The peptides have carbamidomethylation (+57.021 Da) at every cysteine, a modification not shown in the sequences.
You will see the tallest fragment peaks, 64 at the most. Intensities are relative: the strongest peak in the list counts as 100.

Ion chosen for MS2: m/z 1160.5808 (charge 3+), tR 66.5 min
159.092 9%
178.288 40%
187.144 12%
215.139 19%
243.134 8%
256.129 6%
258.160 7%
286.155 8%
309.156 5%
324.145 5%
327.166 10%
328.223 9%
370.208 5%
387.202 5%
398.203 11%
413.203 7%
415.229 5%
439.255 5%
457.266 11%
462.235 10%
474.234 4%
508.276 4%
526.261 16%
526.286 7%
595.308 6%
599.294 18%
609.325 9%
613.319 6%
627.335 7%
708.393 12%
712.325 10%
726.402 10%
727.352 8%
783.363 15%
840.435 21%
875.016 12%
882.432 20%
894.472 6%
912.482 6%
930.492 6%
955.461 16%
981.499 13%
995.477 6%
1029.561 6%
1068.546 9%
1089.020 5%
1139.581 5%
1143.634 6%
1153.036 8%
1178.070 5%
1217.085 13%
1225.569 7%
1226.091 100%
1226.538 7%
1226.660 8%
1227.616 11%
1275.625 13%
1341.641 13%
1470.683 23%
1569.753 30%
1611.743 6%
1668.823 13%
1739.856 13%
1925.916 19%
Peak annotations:
imm W 159.092
a2 187.144
b2 215.139
int. LE 243.134
int. PGT 256.129
int. VW-CO 258.160
int. VW 286.155
int. HW 324.145
int. PGTA 327.166
b3 328.223
int. TVW 387.202
int. PGTAA 398.203
b4-H2O 439.255
b4 457.266
y3 462.235
int. STVW 474.234
y8-NH3 2+ 526.261
b5-H2O 526.286
y4 599.294
b6-H2O 627.335
b7-H2O 726.402
y5 727.352
y6 840.435
b8-H2O 912.482
b8 930.492
y7 955.461
b9 1029.561
y8 1068.546
y9 1139.581
y23-H2O 2+ 1217.085
y23 2+ 1226.091
y24 2+ 1275.625
y11 1341.641
y12 1470.683
y13 1569.753
y14 1668.823
y15 1739.856
y17 1925.916
What it could be:
1. TLLESTVWVPGTAAQGEAVVEDSALDLQHWEK: very high, 99%
Formula: C155H239N39O52 | Mass error: -1.5 ppm | Intensity explained: 68% | Taxon: Escherichia coli | Measured neutral mass: 3478.721 Da

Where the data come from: Sample from Escherichia coli. Cleaved with trypsin. MS instrument: Orbitrap Fusion Lumos.